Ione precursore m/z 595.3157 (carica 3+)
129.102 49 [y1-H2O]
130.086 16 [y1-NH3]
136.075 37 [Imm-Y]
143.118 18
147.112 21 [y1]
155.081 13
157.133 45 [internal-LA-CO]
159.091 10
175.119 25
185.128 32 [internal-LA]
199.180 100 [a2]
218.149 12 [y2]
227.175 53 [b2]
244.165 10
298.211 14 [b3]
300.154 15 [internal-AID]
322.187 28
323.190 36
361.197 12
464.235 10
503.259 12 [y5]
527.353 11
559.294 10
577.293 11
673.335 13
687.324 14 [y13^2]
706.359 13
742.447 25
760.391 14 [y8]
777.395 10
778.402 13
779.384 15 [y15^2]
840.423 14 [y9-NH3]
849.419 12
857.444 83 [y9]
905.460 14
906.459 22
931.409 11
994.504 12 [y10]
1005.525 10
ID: LLAIDYTHPSAVNGNAK
Est. probability: 0.99
Lower-ranked matches: none
Formula: C79H126N22O25
Calculated monoisotopic mass: 1782.9264 Da
Bond coverage: 9 of 16
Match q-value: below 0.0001
Species: Phaeodactylum tricornutum
Measured neutral mass: 1782.925 Da

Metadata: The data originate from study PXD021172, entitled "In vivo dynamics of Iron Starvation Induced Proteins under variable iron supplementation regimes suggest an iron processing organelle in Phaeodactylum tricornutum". The sample was prepared from Phaeodactylum tricornutum. Cells grown in Mf medium, then 3 days iron-deficient ± 1 µM Ga(III)-DFCH; sonication with digitonin, acetone precipitation, trypsin digestion, ZipTip desalting; nanoLC C18 50 cm, 2 h gradient, Q Exactive Plus, HCD Top20 DDA. Sample conditions: material: cells. Protease used: trypsin. These spectra were measured on Q Exactive Plus.